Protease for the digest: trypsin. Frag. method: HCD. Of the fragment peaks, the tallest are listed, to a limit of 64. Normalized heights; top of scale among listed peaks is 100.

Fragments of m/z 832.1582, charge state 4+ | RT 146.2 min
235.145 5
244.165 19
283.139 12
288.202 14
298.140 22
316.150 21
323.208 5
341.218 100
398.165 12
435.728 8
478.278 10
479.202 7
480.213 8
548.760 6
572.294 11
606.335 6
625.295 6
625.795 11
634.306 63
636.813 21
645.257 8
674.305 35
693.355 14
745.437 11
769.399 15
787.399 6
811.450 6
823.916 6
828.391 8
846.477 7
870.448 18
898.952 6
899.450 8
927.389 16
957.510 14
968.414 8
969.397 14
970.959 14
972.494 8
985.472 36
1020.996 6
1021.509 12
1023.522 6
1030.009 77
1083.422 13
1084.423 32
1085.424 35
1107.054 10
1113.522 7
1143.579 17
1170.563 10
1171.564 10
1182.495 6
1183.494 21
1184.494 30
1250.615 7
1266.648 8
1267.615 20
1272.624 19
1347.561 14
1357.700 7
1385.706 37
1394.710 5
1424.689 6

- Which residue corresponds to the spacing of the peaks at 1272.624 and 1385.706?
  The interval measures 113.082 and matches leucine or isoleucine (L/I), residue mass 113.084.

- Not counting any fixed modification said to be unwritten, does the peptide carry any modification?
  The answer is no.

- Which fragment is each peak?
  244.165 y2 +PK
341.218 y3 +P
478.278 y4 +H
606.335 y5 +Q
769.399 y6 +Y
870.448 y7 +T
435.728 y7²⁺
985.472 y8 +D
1113.522 y9 +Q
1170.563 y10 +G
1267.615 y11 +P
634.306 y11²⁺
970.959 y17²⁺
745.437 b6
957.510 b8 +PD
1143.579 b10 +AD
572.294 b10²⁺
1272.624 b11 +E
636.813 b11²⁺
1385.706 b12 +L
693.355 b12²⁺
898.952 b16²⁺
972.494 b17²⁺ +F
1030.009 b18²⁺ +D
1107.054 b20²⁺ +PG
1424.689 b25²⁺
323.208 y3-H2O
548.760 y9-NH3²⁺
625.295 y11-H2O²⁺
625.795 y11-NH3²⁺
1020.996 b18-H2O²⁺
1021.509 b18-NH3²⁺
283.139 int. PGQ
298.140 int. EAP
398.165 int. DPGQ
899.450 b16²⁺ iso1
1171.564 y10 iso1

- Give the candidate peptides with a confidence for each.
  KFRLEAPDADELPKGEFDPGQDTYQHPPK
Probability correct: 99%
Alternatives: none

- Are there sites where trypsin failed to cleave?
  Missed cleavage count: 3; located after K1, R3 and K14.

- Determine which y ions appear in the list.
  y2, y3, y4, y5, y6, y7, y8, y9, y10, y11 and y17.

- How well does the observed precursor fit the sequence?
  Taking 832.1586 as the calculated m/z, the error equals -0.4 ppm.